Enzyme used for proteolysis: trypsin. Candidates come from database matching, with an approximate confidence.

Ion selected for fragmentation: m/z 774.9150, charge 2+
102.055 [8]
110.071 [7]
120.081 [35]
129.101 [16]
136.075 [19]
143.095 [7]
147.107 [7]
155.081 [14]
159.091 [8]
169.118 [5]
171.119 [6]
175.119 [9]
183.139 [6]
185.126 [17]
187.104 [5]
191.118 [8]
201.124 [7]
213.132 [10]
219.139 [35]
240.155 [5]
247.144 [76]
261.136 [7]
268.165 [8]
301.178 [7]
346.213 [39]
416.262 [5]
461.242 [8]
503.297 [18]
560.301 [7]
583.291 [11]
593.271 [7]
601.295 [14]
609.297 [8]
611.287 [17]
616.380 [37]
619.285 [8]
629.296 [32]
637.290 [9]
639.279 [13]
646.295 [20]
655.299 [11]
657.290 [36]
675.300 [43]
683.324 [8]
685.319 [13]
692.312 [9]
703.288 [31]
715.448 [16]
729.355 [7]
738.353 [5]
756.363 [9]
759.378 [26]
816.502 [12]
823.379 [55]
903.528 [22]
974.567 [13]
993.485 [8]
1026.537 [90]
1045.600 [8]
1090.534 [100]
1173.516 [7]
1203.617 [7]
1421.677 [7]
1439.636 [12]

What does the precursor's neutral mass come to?
The value is 1547.815 Da, the product of (m/z − 1.00728) and 2.

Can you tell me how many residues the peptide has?
The peptide has 13 residues.

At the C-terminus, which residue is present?
Arginine [R].

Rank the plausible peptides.
VFVLPGIPQM[Oxidation]FER
Match confidence: 0.85
Close rivals: VFVLPGIP[Oxidation]QMFER - 0.15
The site of the modification is ambiguous.

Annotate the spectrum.
102.055	imm. E
120.081	imm. F
175.119	y1+
247.144	b2+
268.165	int(LPG)
346.213	b3+
759.378	y6-CH4SO+
823.379	y6+
993.485	y8+
1026.537	y9-CH4SO+
1090.534	y9+
1203.617	y10+